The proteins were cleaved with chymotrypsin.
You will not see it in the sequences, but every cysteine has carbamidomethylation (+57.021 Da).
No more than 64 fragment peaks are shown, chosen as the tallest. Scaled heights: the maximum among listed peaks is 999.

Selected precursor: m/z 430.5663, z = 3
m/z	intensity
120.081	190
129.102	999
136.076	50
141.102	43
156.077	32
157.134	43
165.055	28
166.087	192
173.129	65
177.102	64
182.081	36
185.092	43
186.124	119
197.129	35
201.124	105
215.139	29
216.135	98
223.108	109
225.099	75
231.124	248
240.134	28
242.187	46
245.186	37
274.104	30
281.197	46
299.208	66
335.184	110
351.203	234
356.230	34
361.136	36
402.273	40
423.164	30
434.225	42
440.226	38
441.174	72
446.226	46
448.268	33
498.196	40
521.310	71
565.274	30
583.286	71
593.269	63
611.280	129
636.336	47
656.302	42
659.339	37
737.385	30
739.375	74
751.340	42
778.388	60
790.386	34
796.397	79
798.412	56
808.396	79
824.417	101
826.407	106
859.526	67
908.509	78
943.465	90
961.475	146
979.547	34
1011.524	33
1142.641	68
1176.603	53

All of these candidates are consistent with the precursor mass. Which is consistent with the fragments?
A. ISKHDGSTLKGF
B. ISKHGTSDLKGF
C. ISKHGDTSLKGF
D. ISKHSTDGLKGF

Result: D, ISKHSTDGLKGF.

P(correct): 99%
Peak annotations:
  120.081 immonium F
  166.087 y1
  173.129 a2
  201.124 b2
  223.108 y2
  274.104 int(TDG)
  299.208 int(GLK)
  351.203 y3
  356.230 int(GLKG)
  361.136 int(STDG)
  440.226 int(SKHS)
  441.174 int(HSTD)
  448.268 b4-H2O
  521.310 y5
  636.336 y6
  737.385 y7
  798.412 a8
  808.396 b8-H2O
  824.417 y8
  826.407 b8
  943.465 y9-H2O
  961.475 y9
  1176.603 y11